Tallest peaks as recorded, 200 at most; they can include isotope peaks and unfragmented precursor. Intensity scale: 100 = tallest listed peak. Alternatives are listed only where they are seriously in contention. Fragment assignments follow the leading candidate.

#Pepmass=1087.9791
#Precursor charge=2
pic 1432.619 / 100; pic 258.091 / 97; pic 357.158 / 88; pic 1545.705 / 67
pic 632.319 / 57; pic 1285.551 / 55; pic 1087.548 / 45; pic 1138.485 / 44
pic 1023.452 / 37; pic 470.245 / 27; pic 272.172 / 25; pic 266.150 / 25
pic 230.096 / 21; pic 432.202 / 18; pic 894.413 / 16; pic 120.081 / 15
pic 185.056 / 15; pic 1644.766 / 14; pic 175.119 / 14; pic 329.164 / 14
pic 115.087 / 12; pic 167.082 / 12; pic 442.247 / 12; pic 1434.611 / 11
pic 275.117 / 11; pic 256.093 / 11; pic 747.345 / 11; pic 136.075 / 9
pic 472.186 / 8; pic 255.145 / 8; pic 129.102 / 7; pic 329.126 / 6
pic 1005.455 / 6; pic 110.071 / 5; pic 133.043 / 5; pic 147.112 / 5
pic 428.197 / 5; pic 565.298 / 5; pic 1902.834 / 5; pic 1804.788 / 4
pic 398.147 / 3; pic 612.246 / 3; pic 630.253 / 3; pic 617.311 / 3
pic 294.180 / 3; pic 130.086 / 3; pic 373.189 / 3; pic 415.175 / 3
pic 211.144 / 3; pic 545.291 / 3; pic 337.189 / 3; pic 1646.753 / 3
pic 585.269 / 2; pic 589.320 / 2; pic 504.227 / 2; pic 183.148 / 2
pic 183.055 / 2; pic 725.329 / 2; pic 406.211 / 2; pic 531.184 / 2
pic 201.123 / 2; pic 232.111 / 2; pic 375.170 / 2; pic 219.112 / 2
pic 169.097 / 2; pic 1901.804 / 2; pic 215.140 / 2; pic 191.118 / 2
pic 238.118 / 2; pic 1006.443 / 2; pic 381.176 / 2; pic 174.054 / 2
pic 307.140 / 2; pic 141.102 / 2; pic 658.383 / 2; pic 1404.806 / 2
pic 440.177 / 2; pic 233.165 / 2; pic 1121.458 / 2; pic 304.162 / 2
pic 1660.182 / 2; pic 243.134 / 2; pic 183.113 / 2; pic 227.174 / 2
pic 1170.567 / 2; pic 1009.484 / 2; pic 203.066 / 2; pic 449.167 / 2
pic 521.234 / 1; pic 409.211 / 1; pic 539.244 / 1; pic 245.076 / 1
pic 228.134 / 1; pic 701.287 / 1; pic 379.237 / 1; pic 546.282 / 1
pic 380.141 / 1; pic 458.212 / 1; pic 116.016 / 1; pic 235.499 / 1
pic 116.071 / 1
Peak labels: 175.119: y_1 +R | 272.172: y_2 +P | 432.202: y_3 +C[Carbamidomethyl] | 545.291: y_4 +L | 632.319: y_5 +S | 747.345: y_6 +D | 894.413: y_7 +F | 1023.452: y_8 +E | 1138.485: y_9 +D | 1285.551: y_10 +F | 1432.619: y_11 +F | 1545.705: y_12 +I | 1644.766: y_13 +V | 1804.788: y_14 +C[Carbamidomethyl] | 203.066: b_2 +N[Deamidated]S | 531.184: b_5 +APC[Carbamidomethyl] | 630.253: b_6 +V | 255.145: y_2-NH3 | 415.175: y_3-NH3 | 1121.458: y_9-NH3 | 185.056: b_2-H2O | 256.093: b_3-H2O | 612.246: b_6-H2O | 725.329: b_7-H2O | 141.102: internal AP-CO | 169.097: internal AP | 183.113: internal SL-H2O | 201.123: internal SL | 230.096: internal PC[Carbamidomethyl]-CO | 245.076: internal DE | 258.091: internal PC[Carbamidomethyl] | 329.126: internal APC[Carbamidomethyl] | 357.158: internal PC[Carbamidomethyl]V | 373.189: internal C[Carbamidomethyl]VI | 428.197: internal APC[Carbamidomethyl]V | 470.245: internal PC[Carbamidomethyl]VI | 617.311: internal PC[Carbamidomethyl]VIF | 120.081: Imm-F | 133.043: Imm-C(cam)
Candidate sequences:
#1 N[Deamidated]SAPC[Carbamidomethyl]VIFFDEFDSLC[Carbamidomethyl]PR [0.98]
Chemical formula: C96H139N23O31S2 | Calculated monoisotopic mass: 2173.9449 Da | Mass error: -0.6 ppm | Share of listed intensity explained: 74% | Protein: Nuclear valosin-containing protein-like (LOC118267430, A0A2H1WAY0) | Residues: 664-681 | Species: Spodoptera frugiperda | Precursor neutral mass: 2173.944 Da

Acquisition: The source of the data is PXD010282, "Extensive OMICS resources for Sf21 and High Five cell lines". The study's record names Spodoptera frugiperda and Trichoplusia ni. Sample conditions: strain: Sf21; material: cells; extract: tryptic peptides, high pH reversed-phase prefractionated; method: MaxQuant Andromeda peak list, HCD FTMS. Digestion protease: trypsin. The peak lists were processed by MaxQuant, which moves fragments of known charge to their 1+ m/z.